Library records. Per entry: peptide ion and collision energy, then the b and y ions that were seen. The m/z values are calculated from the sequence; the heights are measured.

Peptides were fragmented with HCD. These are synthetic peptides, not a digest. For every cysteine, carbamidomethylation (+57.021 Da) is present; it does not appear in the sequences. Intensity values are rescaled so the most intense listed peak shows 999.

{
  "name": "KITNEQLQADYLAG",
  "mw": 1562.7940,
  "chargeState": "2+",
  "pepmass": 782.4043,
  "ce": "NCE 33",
  "moz": [147.076, 242.186, 260.160, 343.234, 414.235, 457.277, 478.264, 513.783, 538.251, 571.296, 586.320, 652.828, 714.378, 827.462, 955.521, 1026.558, 1141.585, 1304.648],
  "abundance": [280, 120, 170, 160, 180, 50, 170, 130, 30, 220, 210, 50, 460, 549, 210, 120, 999, 300],
  "ion": ["y2+", "b2+", "y3+", "b3+", "b7++", "b4+", "b8++", "b9++", "y5+", "b10++", "b5+", "b11++", "b6+", "b7+", "b8+", "b9+", "b10+", "b11+"]
}

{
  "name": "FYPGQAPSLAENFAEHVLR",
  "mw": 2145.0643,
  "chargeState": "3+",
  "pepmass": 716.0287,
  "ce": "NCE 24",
  "moz": [311.139, 524.330, 653.373, 724.410, 741.889, 777.407, 841.436, 869.947, 918.474, 1482.770],
  "abundance": [136, 23, 23, 45, 363, 136, 45, 114, 999, 23],
  "ion": ["b2+", "y4+", "y5+", "y6+", "y13++", "y14++", "y15++", "y16++", "y17++", "y13+"]
}

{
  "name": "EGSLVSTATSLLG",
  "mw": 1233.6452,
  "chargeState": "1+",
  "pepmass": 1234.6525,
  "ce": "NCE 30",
  "moz": [274.103, 387.187, 486.256, 573.288, 745.373, 846.420, 933.452, 1046.536],
  "abundance": [424, 863, 999, 515, 605, 484, 212, 151],
  "ion": ["b3+", "b4+", "b5+", "b6+", "b8+", "b9+", "b10+", "b11+"]
}

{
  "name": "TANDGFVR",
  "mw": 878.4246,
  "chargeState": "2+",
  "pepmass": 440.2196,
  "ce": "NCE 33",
  "moz": [173.092, 175.119, 274.187, 421.256, 478.277, 593.304, 707.347, 778.384],
  "abundance": [310, 210, 90, 100, 629, 410, 999, 220],
  "ion": ["b2+", "y1+", "y2+", "y3+", "y4+", "y5+", "y6+", "y7+"]
}

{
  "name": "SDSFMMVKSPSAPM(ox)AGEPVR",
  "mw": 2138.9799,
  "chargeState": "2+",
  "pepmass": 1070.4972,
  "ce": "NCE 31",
  "moz": [175.119, 203.066, 290.098, 371.240, 437.167, 557.304, 564.279, 568.207, 628.341, 671.843, 699.248, 721.377, 786.897, 798.316, 852.417, 872.429, 943.467, 969.468, 1013.443, 1030.499, 1110.496, 1127.551, 1214.583, 1268.565, 1342.678, 1441.747, 1572.787],
  "abundance": [166, 55, 139, 291, 250, 83, 97, 430, 55, 139, 347, 83, 97, 222, 55, 222, 55, 125, 513, 97, 42, 958, 999, 55, 597, 278, 139],
  "ion": ["y1+", "b2+", "b3+", "y3+", "b4+", "y5+", "y11++", "b5+", "y6+", "y13++", "b6+", "y14++", "y15++", "b7+", "y16++", "y8+", "y9+", "y18++", "b9+", "y10+", "b10+", "y11+", "y12+", "b12+", "y13+", "y14+", "y15+"]
}

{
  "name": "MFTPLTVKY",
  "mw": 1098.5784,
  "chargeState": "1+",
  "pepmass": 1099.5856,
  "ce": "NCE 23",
  "moz": [310.176, 380.164, 409.245, 477.217, 510.292, 590.301, 623.376, 691.348, 720.429, 790.417, 821.477, 918.512],
  "abundance": [93, 41, 51, 21, 227, 165, 31, 299, 958, 999, 206, 453],
  "ion": ["y2+", "b3+", "y3+", "b4+", "y4+", "b5+", "y5+", "b6+", "y6+", "b7+", "y7+", "b8+"]
}

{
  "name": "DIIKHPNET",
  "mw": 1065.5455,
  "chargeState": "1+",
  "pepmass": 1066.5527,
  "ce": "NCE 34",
  "moz": [229.118, 342.202, 363.151, 460.204, 470.297, 597.263, 607.356, 704.409, 725.358, 818.452, 838.442, 947.495],
  "abundance": [666, 389, 111, 999, 111, 943, 555, 111, 278, 55, 111, 166],
  "ion": ["b2+", "b3+", "y3+", "y4+", "b4+", "y5+", "b5+", "b6+", "y6+", "b7+", "y7+", "b8+"]
}

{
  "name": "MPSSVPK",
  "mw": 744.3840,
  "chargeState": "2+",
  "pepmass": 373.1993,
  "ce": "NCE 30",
  "moz": [147.113, 229.101, 244.166, 307.679, 316.133, 343.234, 403.165, 430.266, 502.233, 517.298, 614.351],
  "abundance": [110, 30, 999, 749, 20, 20, 20, 80, 20, 350, 719],
  "ion": ["y1+", "b2+", "y2+", "y6++", "b3+", "y3+", "b4+", "y4+", "b5+", "y5+", "y6+"]
}

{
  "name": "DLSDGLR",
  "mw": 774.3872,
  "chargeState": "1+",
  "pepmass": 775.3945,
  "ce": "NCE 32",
  "moz": [175.119, 229.118, 288.203, 316.150, 345.224, 460.251, 488.199, 547.283, 601.283, 660.367],
  "abundance": [230, 60, 10, 20, 999, 30, 90, 30, 30, 470],
  "ion": ["y1+", "b2+", "y2+", "b3+", "y3+", "y4+", "b5+", "y5+", "b6+", "y6+"]
}